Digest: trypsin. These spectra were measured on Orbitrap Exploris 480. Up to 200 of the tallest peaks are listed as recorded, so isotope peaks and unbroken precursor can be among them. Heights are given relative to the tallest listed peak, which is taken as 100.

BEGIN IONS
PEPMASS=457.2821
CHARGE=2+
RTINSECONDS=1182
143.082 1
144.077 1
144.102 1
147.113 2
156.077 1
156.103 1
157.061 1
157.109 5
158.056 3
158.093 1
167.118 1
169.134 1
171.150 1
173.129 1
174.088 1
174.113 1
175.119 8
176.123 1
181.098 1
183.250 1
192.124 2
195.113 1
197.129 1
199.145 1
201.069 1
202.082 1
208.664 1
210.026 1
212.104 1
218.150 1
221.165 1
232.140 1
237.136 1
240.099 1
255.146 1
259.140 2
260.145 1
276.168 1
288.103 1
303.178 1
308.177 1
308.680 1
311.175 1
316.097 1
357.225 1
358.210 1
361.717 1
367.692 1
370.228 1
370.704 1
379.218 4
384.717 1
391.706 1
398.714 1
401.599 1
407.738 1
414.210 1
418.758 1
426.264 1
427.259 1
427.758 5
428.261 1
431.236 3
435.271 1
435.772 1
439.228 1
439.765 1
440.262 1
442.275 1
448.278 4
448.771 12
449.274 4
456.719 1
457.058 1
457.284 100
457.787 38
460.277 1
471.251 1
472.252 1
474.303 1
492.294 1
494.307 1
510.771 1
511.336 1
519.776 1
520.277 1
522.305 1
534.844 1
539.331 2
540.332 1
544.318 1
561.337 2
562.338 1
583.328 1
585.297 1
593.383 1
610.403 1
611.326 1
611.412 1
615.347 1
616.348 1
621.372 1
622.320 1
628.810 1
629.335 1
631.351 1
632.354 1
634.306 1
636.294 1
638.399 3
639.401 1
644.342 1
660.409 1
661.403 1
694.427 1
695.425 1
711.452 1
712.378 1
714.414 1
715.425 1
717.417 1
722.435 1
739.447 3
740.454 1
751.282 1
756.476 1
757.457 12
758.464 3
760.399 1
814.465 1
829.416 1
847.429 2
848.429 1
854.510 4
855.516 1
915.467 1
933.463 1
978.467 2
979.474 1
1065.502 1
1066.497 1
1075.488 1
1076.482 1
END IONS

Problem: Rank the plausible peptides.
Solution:
  RPVSVVTR	0.99

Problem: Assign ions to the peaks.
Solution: 457.284: prec^2; 457.787: prec^2 iso1; 757.457: y7; 448.771: prec-NH3^2; 175.119: y1; 157.109: y1-H2O; 448.278: prec-H2O^2; 449.274: prec-NH3^2 iso1; 638.399: b6; 758.464: y7 iso1; 739.447: b7; 561.337: y5; 259.140: y2-NH3; 539.331: b5; 158.093: y1-NH3; 610.403: a6; 740.454: b7 iso1; 660.409: y6; 711.452: a7; 197.129: internal-PV; 639.401: b6 iso1; 199.145: internal-VV; 621.372: b6-NH3; 171.150: internal-VV-CO; 440.262: b4; 237.136: b2-NH3; 562.338: y5 iso1; 511.336: a5; 169.134: internal-PV-CO; 474.303: y4; 357.225: y3-H2O; 522.305: b5-NH3; 540.332: b5 iso1; 176.123: y1 iso1; 370.228: b7^2; 276.168: y2; 260.145: y2-NH3 iso1; 358.210: y3-NH3; 361.717: b7-NH3^2